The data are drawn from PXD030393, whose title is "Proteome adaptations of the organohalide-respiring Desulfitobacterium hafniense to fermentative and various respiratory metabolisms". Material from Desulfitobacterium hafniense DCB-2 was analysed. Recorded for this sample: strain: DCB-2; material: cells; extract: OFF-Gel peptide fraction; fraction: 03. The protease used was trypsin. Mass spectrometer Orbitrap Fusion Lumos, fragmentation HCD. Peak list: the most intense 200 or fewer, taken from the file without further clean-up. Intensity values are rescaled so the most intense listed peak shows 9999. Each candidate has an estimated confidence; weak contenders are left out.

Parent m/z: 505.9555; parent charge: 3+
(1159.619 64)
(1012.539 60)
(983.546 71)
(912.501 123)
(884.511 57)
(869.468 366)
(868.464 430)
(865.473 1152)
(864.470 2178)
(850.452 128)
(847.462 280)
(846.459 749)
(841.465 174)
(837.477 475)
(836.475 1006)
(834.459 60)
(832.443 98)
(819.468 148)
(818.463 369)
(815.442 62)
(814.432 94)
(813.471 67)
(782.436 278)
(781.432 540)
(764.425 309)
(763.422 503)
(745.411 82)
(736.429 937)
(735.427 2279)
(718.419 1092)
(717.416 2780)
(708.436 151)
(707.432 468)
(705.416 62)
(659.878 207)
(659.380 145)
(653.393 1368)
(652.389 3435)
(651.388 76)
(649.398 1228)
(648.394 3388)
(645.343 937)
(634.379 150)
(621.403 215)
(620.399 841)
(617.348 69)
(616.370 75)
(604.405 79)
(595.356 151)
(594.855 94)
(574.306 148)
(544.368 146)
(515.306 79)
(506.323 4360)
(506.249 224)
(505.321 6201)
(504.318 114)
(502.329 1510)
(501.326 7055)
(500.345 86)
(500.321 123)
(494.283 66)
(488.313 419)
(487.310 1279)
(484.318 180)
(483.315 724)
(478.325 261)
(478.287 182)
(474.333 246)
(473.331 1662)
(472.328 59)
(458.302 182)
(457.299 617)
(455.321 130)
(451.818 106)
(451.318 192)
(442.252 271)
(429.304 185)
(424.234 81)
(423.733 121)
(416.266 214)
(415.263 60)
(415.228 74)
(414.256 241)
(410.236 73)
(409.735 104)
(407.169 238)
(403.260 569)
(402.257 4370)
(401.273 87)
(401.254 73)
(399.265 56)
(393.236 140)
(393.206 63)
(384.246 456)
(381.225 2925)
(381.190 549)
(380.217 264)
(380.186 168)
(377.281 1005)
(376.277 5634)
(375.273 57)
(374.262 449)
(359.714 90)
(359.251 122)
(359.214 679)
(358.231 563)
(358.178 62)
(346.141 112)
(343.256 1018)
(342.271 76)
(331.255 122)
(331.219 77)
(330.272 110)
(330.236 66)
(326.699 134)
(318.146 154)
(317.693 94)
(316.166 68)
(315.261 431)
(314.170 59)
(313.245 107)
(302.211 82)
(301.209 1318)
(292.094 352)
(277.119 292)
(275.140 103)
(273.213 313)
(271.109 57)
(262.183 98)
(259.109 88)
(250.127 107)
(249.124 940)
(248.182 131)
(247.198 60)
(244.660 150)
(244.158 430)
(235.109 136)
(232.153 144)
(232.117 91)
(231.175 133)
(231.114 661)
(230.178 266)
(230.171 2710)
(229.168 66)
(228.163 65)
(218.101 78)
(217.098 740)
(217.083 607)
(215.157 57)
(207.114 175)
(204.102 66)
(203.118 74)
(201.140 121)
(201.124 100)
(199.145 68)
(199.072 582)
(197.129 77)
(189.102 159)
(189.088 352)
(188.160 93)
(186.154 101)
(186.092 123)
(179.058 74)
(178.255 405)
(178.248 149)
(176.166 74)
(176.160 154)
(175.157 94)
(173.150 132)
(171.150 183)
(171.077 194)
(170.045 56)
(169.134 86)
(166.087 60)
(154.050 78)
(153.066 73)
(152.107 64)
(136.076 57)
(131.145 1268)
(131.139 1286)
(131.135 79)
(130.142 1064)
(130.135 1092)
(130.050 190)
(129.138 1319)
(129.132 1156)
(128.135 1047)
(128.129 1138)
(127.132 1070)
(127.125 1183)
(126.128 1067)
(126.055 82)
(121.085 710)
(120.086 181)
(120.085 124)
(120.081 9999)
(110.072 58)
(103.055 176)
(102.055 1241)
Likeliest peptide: (+229.16)-ATVFSEFEK(+229.16), near certain
Precursor mass error: +4.0 ppm
Protein's organism: Desulfitobacterium hafniense
Order not shown by the fragments: F7-E8
Fragment annotation: 120.08 [immonium F] | 501.33 [b3+] | 376.28 [y1+] | 402.26 [b2+] | 652.39 [y3+] | 648.39 [b4+] | 717.42 [b5-H2O+] | 230.17 [tag ion] | 735.43 [b5+] | 864.47 [b6+] | 473.33 [a3+] | 502.33 [b3+ isotope] | 653.39 [y3+ isotope] | 129.14 [tag reporter] | 301.21 [b1+] | 131.14 [tag reporter] | 487.31 [y2-H2O+] | 131.15 [tag reporter] | 102.06 [immonium E] | 649.40 [b4+ isotope] | 127.13 [tag reporter] | 129.13 [tag reporter] | 865.47 [b6+ isotope] | 128.13 [tag reporter] | 130.14 [tag reporter] | 718.42 [b5-H2O+ isotope] | 127.13 [tag reporter] | 126.13 [tag reporter] | 130.14 [tag reporter] | 128.14 [tag reporter] | 836.48 [a6+] | 377.28 [y1+ isotope] | 249.12 [EF-CO internal] | 736.43 [b5+ isotope] | 620.40 [a4+] | 846.46 [b6-H2O+] | 217.10 [FS-H2O internal] | 483.32 [b3-H2O+] | 121.09 [immonium F isotope] | 217.08 [SE internal] | 199.07 [SE-H2O internal] | 403.26 [b2+ isotope] | 781.43 [y4+] | 763.42 [y4-H2O+] | 837.48 [a6+ isotope] | 707.43 [a5+] | 384.25 [b2-H2O+] | 374.26 [a2+] | 244.16 [y2-H2O++] | 868.46 [y5+] | 488.31 [y2-H2O+ isotope] | 869.47 [y5+ isotope] | 189.09 [SE-CO internal] | 273.21 [a1+] | 764.43 [y4-H2O+ isotope] | 277.12 [EF internal] | 847.46 [b6-H2O+ isotope] | 782.44 [y4+ isotope] | 474.33 [a3+ isotope] | 621.40 [a4+ isotope] | 484.32 [b3-H2O+ isotope] | 207.11 [FS-CO internal] | 708.44 [a5+ isotope] | 244.66 [y2-H2O++ isotope] | 634.38 [y3-H2O+] | 235.11 [FS internal] | 326.70 [y3++] | 231.18 [tag ion isotope] | 850.45 [y5-H2O+] | 359.25 [y1-NH3+] | 250.13 [EF-CO internal isotope] | 201.12 [TV internal] | 317.69 [y3-H2O++] | 259.11 [EF-H2O internal] | 302.21 [b1+ isotope] | 131.14 [tag reporter] | 218.10 [FS-H2O internal isotope]